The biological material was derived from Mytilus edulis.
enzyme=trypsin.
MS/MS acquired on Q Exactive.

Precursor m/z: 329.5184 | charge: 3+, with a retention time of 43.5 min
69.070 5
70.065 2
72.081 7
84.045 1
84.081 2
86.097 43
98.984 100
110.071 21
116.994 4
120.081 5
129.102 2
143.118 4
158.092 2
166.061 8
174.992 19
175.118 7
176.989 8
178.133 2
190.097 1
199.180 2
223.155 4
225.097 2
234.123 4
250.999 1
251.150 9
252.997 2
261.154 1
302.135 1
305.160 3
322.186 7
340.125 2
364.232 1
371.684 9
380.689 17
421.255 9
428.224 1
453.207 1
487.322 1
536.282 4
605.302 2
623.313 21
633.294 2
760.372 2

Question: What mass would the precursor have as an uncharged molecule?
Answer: The neutral mass is 985.533 Da, from (m/z − 1.00728) × 3.

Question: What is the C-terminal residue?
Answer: Arginine (R)

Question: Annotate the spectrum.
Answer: y1 +R = 175.12 | y2 +F = 322.19 | y3 +V = 421.26 | y4 +D = 536.28 | y5 +S = 623.31 | y6 +H = 760.37 | y6++ = 380.69 | b3 +IIH = 364.23 | y1-NH3 = 158.09 | y2-NH3 = 305.16 | y5-H2O = 605.30 | y6-H2O++ = 371.68 | y7-H2O++ = 428.22 | a2 = 199.18 | int(IH-CO) = 223.16 | int(HS) = 225.10 | int(IH) = 251.15 | int(SDV) = 302.14 | int(HSD) = 340.13 | int(IHSD) = 453.21 | V immonium = 72.08 | L/I immonium = 86.10 | H immonium = 110.07 | F immonium = 120.08

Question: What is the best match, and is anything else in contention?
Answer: IIHSDVFR
Confidence: 99%

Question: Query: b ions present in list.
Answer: b3.

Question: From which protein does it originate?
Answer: Transmembrane 9 superfamily member (MEDL_6781, A0A8S3QA49), residues 270 to 277; it is shared, with other genes numbering 1.